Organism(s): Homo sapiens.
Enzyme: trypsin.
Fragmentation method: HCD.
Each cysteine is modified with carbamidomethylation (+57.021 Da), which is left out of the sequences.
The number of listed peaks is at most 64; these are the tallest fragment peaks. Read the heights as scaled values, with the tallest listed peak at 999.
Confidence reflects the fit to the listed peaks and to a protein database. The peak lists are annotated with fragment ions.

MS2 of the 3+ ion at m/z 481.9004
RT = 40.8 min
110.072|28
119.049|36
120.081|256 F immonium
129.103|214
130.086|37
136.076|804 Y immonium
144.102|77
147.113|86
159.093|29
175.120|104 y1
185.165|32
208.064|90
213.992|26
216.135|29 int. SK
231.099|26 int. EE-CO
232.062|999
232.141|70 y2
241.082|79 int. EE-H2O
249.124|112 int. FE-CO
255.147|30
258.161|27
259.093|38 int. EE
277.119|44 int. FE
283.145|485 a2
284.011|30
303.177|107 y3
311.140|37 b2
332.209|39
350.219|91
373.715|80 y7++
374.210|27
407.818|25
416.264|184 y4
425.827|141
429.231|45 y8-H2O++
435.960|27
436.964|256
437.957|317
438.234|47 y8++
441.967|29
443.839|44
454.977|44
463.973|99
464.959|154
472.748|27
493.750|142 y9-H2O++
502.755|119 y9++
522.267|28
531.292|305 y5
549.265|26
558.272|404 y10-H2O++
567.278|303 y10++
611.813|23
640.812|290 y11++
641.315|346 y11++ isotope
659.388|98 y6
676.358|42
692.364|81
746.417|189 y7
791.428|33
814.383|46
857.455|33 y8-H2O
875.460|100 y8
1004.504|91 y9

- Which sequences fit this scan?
  1. YFEEESKDLAGR (very strong)

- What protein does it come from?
  Golgin subfamily A member 8A (GOLGA8A, A7E2F4), residues 178 to 189 (other genes whose proteins hold it: 1).

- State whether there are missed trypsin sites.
  It contains 1, located after K7.

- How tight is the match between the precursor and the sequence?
  Referenced to the computed m/z of 481.8965, the error is +8.0 ppm.